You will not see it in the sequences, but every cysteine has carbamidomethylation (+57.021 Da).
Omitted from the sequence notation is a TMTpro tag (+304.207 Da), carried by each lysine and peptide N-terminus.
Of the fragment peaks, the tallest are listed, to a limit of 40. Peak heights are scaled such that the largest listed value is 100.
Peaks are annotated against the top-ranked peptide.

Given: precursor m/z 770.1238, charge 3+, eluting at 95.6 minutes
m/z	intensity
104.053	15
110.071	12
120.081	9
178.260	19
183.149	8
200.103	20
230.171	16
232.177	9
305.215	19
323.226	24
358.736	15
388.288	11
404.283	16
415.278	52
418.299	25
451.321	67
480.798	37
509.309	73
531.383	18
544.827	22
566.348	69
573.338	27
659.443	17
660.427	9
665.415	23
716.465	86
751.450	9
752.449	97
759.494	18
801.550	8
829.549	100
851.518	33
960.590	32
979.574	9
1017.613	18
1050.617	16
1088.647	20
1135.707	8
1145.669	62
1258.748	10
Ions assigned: {"y1": 451.321, "y2": 566.348, "y3": 665.415, "y4": 752.449, "y5": 851.518, "y6": 979.574, "y7": 1050.617, "b1": 418.299, "b2": 531.383, "b4": 659.443, "b5": 716.465, "b6": 829.549, "b7": 960.590, "b8": 1017.613, "b9": 1088.647, "b10": 1145.669, "b11": 1258.748, "a6": 801.550, "internal-AQ": 200.103, "imm(M)": 104.053, "cleaved tag": 305.215}
Shortlist: {"ILGAGLMGAGIAQVSVDK": 0.99}
Modifications: only the fixed ones
Chemical formula: C90[13C]14H180N22[15N]4O29S
Monoisotopic mass: 2307.3481 Da
Precursor error: +0.6 ppm
Matched intensity: 66%
Bonds covered: 16 of 17
Organism: Mus musculus
Residues whose order the peaks leave open: G3-A4

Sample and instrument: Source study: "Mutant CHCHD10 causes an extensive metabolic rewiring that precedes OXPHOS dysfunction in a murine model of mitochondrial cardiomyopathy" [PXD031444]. The origin of the sample is Mus musculus. Sample details: material: heart. Proteins were proteolysed with trypsin. Measured on Orbitrap Fusion Lumos (HCD).